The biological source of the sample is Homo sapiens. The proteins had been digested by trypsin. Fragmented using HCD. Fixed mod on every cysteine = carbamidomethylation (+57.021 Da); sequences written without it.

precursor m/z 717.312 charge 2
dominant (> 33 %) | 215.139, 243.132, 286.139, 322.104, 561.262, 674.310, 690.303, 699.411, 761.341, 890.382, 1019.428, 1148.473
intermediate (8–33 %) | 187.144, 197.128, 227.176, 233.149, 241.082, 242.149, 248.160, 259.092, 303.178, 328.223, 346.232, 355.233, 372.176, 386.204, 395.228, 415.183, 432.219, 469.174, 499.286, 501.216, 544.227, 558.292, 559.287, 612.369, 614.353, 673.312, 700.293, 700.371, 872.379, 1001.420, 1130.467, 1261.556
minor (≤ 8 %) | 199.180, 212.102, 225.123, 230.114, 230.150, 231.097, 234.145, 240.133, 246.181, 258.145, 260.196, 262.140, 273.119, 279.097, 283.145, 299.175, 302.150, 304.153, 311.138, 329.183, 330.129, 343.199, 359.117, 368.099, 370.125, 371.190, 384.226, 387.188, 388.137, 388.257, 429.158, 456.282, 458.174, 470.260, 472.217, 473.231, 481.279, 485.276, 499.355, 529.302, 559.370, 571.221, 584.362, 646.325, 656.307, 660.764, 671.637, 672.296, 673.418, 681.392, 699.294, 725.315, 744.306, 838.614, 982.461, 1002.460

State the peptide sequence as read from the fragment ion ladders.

In neutral form, the 2+ precursor at m/z 717.312 has a mass of 1432.609 Da.

y ions read from the C-terminal end; the starting point is water plus a proton (19.018):
y2 303.178: +284.160 = a gap (could be Q + R, in either order)
y3 432.219: +129.041 = E
y4 561.262: +129.043 = E
y5 690.303: +129.041 = E
y6 761.341: +71.038 = A
y7 890.382: +129.041 = E
y8 1019.428: +129.046 = E
y9 1148.473: +129.045 = E
y10 1261.556: +113.083 = L/I
Difference between MH+ and the last y ion: 172.06 = a gap (could be D + G, in either order)

For the b series, read from the N-terminus and start from a proton (1.007):
b2 286.139: +285.132 = a gap (could be E + R, or V + W, in either order)
b3 415.183: +129.044 = E
b4 544.227: +129.044 = E
b6 744.306: +200.079 = a gap (could be A + E, in either order)

The steps fix [172.06]LEEEAEEE[284.160], where a mass stands for residues that they leave open. Read L as L or I.

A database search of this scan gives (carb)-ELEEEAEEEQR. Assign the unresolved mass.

172.06 = (carb)-E (calculated 172.048)
284.160 = QR (calculated 284.160)
Calculated mass 1432.595 Da; observed 1432.609 Da.

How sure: 0.99
Peak identities: 1019.43 (y8), 761.34 (y6), 890.38 (y7), 215.14 (internal LE-CO), 690.30 (y5), 1148.47 (y9), 286.14 (b2), 561.26 (y4), 243.13 (internal LE), 415.18 (b3), 303.18 (y2), 1261.56 (y10), 259.09 (internal EE), 372.18 (y6-H2O²⁺), 432.22 (y3), 241.08 (internal EE-H2O), 1001.42 (y8-H2O), 872.38 (y7-H2O), 544.23 (b4), 1130.47 (y9-H2O), 501.22 (y8-H2O²⁺), 672.30 (y5-H2O), 258.15 (a2), 370.13 (internal EEE-H2O), 388.14 (internal EEE), 225.12 (internal LE-H2O), 387.19 (a3), 744.31 (b6), 231.10 (internal EE-CO), 330.13 (internal EEA)